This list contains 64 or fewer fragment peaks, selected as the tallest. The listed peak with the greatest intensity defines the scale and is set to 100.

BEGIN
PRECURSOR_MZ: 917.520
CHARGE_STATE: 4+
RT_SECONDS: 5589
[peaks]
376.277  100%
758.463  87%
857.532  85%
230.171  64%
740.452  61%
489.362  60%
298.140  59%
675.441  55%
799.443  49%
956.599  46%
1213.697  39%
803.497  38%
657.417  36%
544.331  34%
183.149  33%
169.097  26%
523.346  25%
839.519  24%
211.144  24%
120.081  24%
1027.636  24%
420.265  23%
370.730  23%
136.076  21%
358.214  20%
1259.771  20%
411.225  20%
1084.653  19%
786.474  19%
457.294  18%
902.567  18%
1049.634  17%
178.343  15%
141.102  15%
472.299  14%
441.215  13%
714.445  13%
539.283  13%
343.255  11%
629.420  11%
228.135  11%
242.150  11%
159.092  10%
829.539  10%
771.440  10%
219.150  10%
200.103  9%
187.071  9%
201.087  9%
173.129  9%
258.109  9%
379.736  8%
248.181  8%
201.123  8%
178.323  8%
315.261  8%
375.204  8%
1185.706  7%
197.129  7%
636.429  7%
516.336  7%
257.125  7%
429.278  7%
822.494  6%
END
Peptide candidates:
#1 [TMT6plex]-LNSLTVVAGEPAELQASIEGAQPIFVQWLK[TMT6plex] [almost certain]
Mods: a TMT 6/10/11-plex tag on the N-terminus and a TMT 6/10/11-plex tag on K30
Formula: C163[13C]8H274N38[15N]2O48
Share of listed intensity explained: 82%
Bond coverage: 17 of 29
Peak labels: {"120.081": "F immonium", "141.102": "PA-CO internal", "159.092": "W immonium", "169.097": "PA internal", "173.129": "SL-CO internal", "183.149": "PI-CO internal", "187.071": "GE internal", "200.103": "QA internal", "201.087": "AE internal", "201.123": "SL internal", "211.144": "PI internal", "228.135": "VQ internal", "230.171": "tag ion", "242.150": "LQ internal", "257.125": "GAQ internal", "258.109": "AGE internal", "298.140": "EPA internal", "315.261": "a1", "343.255": "b1", "358.214": "PIF internal", "375.204": "FVQ internal", "376.277": "y1", "411.225": "PAEL internal", "457.294": "b2", "489.362": "y2", "516.336": "a3", "539.283": "PAELQ internal", "544.331": "b3", "629.420": "a4", "657.417": "b4", "675.441": "y3", "740.452": "b5-H2O", "758.463": "b5", "786.474": "y4-NH3", "803.497": "y4", "829.539": "a6", "839.519": "b6-H2O", "857.532": "b6", "902.567": "y5", "956.599": "b7", "1027.636": "b8", "1049.634": "y6", "1084.653": "b9", "1185.706": "a10", "1213.697": "b10", "1259.771": "y8"}

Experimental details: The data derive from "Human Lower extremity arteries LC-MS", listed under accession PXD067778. Sample from Homo sapiens. Experimental condition: material: lower extremity artery. Protein digestion was performed with trypsin. Which instrument and fragmentation? TripleTOF 5600 and HCD.